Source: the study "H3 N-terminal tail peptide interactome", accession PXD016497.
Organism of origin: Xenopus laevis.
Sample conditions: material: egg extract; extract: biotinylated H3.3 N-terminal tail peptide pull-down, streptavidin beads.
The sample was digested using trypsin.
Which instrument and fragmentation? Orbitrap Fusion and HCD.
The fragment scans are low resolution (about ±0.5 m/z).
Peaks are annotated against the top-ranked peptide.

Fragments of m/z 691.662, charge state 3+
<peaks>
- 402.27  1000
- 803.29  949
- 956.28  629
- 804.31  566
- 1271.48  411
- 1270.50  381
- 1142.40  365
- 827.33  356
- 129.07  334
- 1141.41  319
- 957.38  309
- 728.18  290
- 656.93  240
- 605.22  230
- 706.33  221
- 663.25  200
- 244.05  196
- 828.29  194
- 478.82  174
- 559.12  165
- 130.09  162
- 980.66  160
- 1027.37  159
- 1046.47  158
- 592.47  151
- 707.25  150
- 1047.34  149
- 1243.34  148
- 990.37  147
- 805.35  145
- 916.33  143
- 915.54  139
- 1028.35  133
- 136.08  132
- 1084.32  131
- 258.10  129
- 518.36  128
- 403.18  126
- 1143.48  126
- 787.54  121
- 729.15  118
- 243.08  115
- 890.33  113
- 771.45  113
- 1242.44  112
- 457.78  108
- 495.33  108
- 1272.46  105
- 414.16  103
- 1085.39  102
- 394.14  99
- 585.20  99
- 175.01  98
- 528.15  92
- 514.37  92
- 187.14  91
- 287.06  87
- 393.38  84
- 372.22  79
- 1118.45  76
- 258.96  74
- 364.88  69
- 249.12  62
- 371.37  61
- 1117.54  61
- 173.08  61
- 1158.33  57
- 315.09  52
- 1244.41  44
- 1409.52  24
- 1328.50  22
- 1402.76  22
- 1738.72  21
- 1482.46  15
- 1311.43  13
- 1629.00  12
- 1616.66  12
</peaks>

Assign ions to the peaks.
y5 = 605.22, y6 = 706.33, y7 = 803.29, y7 2+ = 402.27, y9 2+ = 495.33, y10 = 1046.47, y11 = 1117.54, y11 2+ = 559.12, y17 2+ = 916.33, y18 2+ = 980.66, b2 = 243.08, b3 = 372.22, b6 = 728.18, b6 2+ = 364.88, b7 = 827.33, b7 2+ = 414.16, b8 = 956.28, b8 2+ = 478.82, b9 = 1027.37, b9 2+ = 514.37, b10 = 1084.32, b11 = 1141.41, b12 = 1270.50, y1-H2O = 129.07, y2-H2O = 258.10, y13-NH3 = 1328.50, b17-H2O 2+ = 890.33, b6 isotope = 729.15, y7 isotope = 804.31, b7 isotope = 828.29, b8 isotope = 957.38, b10 isotope = 1085.39

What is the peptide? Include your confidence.
[+42.0106]-AEEERAVEAGGEPTSNKEK
Conf.: 99%
Lower-ranked matches: none in contention

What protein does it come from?
Serine/threonine-protein phosphatase (XELAEV_18042357mg, A0A974C404), residues 20 to 38 (other genes whose proteins hold it: 2).

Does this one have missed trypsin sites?
2; cleavage was missed after R5 and K17.

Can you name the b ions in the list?
b2, b3, b6, b7, b8, b9, b10, b11 and b12.